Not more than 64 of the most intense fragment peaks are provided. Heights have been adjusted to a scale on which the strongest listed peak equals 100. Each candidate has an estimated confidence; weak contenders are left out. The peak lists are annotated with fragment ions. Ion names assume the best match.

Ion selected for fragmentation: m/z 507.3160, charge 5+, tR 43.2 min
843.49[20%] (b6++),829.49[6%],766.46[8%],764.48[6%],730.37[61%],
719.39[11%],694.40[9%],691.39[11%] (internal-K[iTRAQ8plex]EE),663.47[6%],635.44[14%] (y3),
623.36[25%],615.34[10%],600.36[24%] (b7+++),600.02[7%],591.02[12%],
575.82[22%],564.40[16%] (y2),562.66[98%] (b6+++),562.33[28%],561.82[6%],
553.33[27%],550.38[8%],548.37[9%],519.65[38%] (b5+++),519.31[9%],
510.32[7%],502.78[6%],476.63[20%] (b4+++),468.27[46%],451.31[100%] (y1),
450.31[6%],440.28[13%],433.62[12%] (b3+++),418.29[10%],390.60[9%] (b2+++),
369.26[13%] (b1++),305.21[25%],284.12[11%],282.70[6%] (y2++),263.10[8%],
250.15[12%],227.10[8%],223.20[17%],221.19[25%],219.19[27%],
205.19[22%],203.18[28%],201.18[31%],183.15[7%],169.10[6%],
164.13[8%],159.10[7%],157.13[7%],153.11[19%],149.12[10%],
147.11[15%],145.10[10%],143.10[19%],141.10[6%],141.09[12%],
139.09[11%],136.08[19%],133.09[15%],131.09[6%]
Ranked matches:
* [iTRAQ8plex]-K[iTRAQ8plex]K[iTRAQ8plex]EEEELVALK[iTRAQ8plex]	firm
Modified residues: an iTRAQ 8-plex tag on the N-terminus, an iTRAQ 8-plex tag on K1, an iTRAQ 8-plex tag on K2 and an iTRAQ 8-plex tag on K11 | Elemental formula: C86[13C]28H198N26[15N]4O32 | Share of listed intensity explained: 34% | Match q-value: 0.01 | Observed mass: 2531.544 Da | Stretches of unproven order: none

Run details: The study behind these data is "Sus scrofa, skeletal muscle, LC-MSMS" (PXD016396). This sample is of Sus scrofa domesticus origin. Protein digestion was performed with trypsin. Instrument = Orbitrap Fusion; fragmentation = HCD.